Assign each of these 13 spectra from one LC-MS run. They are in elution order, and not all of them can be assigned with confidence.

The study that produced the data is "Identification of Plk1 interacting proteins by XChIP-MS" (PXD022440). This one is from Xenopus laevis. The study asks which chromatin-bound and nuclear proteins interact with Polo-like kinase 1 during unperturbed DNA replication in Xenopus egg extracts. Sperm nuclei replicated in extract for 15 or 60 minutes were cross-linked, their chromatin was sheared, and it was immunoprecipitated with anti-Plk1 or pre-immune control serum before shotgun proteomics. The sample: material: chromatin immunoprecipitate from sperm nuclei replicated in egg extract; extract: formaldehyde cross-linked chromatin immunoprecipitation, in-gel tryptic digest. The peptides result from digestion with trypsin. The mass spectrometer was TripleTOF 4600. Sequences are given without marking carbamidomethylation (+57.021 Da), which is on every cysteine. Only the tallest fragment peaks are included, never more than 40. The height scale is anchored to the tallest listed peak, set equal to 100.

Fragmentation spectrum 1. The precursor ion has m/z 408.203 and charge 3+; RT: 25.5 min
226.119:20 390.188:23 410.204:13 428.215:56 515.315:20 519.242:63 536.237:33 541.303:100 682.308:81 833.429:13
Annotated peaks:
y4: 519.242
y5 +Y: 682.308
b4: 428.215
b5 +L: 541.303
b2-H2O: 226.119
b4-H2O: 410.204
internal YEKD: 536.237
Assignment: KDPSLYEKDQ, 80%

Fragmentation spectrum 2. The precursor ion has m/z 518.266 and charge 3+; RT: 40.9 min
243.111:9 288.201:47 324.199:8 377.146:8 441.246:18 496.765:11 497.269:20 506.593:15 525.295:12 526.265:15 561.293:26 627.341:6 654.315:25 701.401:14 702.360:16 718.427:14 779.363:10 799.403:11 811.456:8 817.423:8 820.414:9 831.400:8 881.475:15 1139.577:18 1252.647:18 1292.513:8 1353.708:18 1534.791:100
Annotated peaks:
y6: 718.427
y7 +Y: 881.475
y7²⁺: 441.246
y9 +EE: 1139.577
y10 +L: 1252.647
y11 +T: 1353.708
y6-NH3: 701.401
y8-H2O²⁺: 496.765
y9-H2O²⁺: 561.293
b5-NH3: 526.265
b6-H2O: 654.315
Assignment: QATLEEYNETVKK, 90%

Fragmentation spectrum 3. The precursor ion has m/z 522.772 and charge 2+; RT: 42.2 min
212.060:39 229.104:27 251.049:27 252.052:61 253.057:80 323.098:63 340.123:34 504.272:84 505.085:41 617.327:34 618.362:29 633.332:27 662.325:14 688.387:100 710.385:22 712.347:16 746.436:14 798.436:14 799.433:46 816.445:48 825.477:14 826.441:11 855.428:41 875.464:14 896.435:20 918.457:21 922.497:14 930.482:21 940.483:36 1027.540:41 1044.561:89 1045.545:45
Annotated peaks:
y4: 504.272
y6 +AL: 688.387
y7 +Q: 816.445
y8 +N: 930.482
y7-H2O: 798.436
y7-NH3: 799.433
b3-NH3: 340.123
Assignment: NNQALDLEK, 90%

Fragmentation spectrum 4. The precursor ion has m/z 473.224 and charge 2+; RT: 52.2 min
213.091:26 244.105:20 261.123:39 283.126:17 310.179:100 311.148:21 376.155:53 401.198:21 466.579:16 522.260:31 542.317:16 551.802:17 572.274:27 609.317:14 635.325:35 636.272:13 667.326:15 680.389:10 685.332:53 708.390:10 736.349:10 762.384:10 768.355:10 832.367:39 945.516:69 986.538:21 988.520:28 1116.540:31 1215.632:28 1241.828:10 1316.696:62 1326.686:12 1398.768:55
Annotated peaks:
y2 +YK: 310.179
y4 +PD: 522.260
y5 +Y: 685.332
y6 +M[+15.9949]: 832.367
b2 +IM[+15.9949]: 261.123
b5 +YPD: 636.272
y5-H2O: 667.326
b5-CH4SO: 572.274
internal YPD: 376.155
Assignment: IM[+15.9949]YPDYK, 80%

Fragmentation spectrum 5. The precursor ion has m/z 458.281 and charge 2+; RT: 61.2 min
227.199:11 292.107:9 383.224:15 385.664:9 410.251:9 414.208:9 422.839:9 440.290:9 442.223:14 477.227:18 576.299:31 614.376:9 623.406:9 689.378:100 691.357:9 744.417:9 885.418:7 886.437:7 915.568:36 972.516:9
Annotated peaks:
y4: 477.227
y5 +V: 576.299
y6 +L: 689.378
Assignment: LLLVSNEK, 85%

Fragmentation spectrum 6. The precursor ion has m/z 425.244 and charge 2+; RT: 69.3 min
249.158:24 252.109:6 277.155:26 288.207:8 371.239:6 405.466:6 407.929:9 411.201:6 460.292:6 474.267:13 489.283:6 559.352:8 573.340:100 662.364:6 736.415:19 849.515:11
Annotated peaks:
y2 +LR: 288.207
y4 +AD: 474.267
y5 +V: 573.340
b2 +LY: 277.155
a2: 249.158
Assignment: LYVADLR, 60%

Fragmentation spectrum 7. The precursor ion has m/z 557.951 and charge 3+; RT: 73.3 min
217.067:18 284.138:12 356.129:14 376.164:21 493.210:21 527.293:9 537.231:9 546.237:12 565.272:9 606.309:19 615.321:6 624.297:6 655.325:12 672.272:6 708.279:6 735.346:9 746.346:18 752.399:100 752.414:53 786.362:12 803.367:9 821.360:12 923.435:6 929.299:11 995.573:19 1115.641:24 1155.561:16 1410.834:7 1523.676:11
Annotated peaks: none
Assignment: unassigned

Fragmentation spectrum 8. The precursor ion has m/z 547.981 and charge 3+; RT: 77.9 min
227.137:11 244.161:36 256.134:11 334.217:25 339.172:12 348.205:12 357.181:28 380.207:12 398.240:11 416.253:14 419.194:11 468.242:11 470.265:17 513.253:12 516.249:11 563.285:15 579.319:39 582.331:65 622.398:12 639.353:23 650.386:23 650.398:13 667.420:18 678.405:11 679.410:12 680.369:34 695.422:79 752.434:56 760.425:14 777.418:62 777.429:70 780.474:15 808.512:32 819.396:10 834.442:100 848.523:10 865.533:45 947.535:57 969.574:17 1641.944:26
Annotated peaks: none
Assignment: unidentified

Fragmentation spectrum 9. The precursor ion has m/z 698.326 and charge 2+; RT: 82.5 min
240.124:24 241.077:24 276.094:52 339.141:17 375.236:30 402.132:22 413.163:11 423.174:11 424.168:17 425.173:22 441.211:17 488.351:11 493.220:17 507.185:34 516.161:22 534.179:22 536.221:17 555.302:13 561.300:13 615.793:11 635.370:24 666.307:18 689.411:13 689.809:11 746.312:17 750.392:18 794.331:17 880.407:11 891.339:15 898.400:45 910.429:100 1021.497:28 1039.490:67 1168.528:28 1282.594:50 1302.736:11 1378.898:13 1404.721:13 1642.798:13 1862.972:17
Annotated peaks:
y5: 635.370
y6 +D: 750.392
y7 +C: 910.429
y8 +E: 1039.490
y9 +E: 1168.528
p-NH3²⁺: 689.809
Assignment: INEECDFLVEK, 85%

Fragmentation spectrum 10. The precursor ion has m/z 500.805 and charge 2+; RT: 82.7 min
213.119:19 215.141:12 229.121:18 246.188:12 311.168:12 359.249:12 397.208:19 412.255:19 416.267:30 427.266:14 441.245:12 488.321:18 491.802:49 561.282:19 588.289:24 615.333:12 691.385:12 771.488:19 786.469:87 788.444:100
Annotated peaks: none
Assignment: no reliable match

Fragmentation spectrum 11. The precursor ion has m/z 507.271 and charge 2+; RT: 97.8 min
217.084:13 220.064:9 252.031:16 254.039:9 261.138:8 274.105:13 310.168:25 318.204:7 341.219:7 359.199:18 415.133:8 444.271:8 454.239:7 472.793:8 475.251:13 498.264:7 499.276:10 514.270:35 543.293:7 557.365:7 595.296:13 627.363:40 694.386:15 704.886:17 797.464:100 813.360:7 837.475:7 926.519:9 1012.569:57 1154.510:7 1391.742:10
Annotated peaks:
y4: 514.270
y7 +GLL: 797.464
b2 +SE: 217.084
b3 +G: 274.105
p-H2O²⁺: 498.264
internal GLLG: 341.219
Assignment: SEGLLGFYK, 40%

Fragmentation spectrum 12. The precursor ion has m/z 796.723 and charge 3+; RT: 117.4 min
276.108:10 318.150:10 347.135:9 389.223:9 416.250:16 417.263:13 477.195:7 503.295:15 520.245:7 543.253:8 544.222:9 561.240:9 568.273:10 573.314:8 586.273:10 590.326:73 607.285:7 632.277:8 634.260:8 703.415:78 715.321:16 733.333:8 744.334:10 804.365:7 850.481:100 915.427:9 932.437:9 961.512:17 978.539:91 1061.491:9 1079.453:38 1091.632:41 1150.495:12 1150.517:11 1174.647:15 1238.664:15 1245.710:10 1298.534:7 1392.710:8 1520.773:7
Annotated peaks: none
Assignment: no reliable match

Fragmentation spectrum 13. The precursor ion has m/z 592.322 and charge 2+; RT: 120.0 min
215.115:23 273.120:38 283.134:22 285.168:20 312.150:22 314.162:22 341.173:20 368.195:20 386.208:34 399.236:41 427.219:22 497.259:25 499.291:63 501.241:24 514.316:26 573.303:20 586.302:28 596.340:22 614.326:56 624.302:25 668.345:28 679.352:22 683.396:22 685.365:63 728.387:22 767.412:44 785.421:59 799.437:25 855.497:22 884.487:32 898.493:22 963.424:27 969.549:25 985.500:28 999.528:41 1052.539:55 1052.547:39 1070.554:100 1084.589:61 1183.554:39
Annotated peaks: none
Assignment: no confident match